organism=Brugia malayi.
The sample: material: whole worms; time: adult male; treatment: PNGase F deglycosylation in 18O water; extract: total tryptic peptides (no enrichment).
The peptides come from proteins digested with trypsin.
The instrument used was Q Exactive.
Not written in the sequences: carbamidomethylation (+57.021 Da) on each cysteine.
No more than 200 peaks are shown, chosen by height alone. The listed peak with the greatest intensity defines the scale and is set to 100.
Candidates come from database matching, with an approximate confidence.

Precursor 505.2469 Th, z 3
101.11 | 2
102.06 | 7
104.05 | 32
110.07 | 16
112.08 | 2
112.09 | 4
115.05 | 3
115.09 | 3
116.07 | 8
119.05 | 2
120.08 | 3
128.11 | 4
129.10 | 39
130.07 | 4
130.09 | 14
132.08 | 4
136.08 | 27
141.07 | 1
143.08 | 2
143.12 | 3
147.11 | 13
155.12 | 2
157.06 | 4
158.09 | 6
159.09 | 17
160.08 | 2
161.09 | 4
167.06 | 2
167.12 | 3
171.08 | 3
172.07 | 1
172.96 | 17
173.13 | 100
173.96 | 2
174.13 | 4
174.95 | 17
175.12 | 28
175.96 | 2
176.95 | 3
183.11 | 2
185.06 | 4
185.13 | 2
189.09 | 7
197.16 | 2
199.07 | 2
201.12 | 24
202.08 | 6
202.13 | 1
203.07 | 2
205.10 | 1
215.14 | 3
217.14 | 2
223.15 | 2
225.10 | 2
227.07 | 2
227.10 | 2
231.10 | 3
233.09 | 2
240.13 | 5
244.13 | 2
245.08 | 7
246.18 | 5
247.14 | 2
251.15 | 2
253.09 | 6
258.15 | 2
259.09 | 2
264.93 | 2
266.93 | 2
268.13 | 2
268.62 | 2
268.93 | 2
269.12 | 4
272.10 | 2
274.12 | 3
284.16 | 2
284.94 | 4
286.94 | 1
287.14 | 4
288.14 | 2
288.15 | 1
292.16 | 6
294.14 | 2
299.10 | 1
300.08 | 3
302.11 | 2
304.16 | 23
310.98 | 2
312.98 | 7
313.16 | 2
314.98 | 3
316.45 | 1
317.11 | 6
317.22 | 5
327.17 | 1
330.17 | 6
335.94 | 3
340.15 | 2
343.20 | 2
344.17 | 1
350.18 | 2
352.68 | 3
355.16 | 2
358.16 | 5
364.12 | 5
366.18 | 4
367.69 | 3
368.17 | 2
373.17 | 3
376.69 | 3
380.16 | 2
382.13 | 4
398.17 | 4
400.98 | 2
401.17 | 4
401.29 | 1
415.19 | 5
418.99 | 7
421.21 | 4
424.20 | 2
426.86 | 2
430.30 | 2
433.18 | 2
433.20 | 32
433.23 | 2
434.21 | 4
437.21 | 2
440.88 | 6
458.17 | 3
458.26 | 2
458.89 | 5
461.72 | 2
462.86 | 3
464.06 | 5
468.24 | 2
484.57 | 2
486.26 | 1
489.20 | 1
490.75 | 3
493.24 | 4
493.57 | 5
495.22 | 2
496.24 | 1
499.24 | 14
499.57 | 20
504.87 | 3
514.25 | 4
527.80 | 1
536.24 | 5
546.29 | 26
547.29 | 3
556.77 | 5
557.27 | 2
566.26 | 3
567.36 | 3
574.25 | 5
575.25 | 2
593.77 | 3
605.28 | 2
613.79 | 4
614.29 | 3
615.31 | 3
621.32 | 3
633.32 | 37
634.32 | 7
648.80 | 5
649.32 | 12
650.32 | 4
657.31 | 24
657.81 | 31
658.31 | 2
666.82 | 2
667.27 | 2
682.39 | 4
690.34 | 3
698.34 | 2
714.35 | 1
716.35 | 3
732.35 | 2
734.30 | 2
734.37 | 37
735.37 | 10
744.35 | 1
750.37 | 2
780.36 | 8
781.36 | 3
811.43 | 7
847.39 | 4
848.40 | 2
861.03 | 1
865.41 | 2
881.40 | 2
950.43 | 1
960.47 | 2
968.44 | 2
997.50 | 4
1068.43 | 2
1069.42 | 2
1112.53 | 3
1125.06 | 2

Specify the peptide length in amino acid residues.
12 residues.

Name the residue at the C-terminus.
Arginine [R].

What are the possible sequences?
YKEDLMTSLEER (very strong, 98%)

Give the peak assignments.
101.11 → imm(K)
102.06 → imm(E)
104.05 → imm(M)
112.09 → imm(R-NH3)
136.08 → imm(Y)
158.09 → y1-NH3
175.12 → y1
268.62 → b4^2
287.14 → y2-NH3
292.16 → b2
304.16 → y2
340.15 → EDL-H2O internal
355.16 → KED-H2O internal
358.16 → EDL internal
367.69 → y6^2
373.17 → KED internal
415.19 → y3-H2O
421.21 → b3
424.20 → y7-H2O^2
433.20 → y3
434.21 → y3 iso1
486.26 → KEDL internal
489.20 → EDLM internal
499.24 → p-H2O^3
499.57 → p-H2O^3 iso1
536.24 → b4
546.29 → y4
547.29 → y4 iso1
615.31 → y5-H2O
621.32 → a5
633.32 → y5
634.32 → y5 iso1
649.32 → b5
650.32 → b5 iso1
666.82 → y11-H2O^2
716.35 → y6-H2O
734.37 → y6
735.37 → y6 iso1
780.36 → b6
781.36 → b6 iso1
847.39 → y7-H2O
865.41 → y7
881.40 → b7
950.43 → b8-H2O
960.47 → y8-H2O
968.44 → b8
Apparently also in the isolation window: SLSNDWEDHLAVK/3 at m/z 505.25, with y1 147.11, b2 201.12, y2 246.18, b3 288.15, y3 317.22, y4 430.30, y5 567.36, y6 682.39, y7 811.43, y8 997.50, y9 1112.53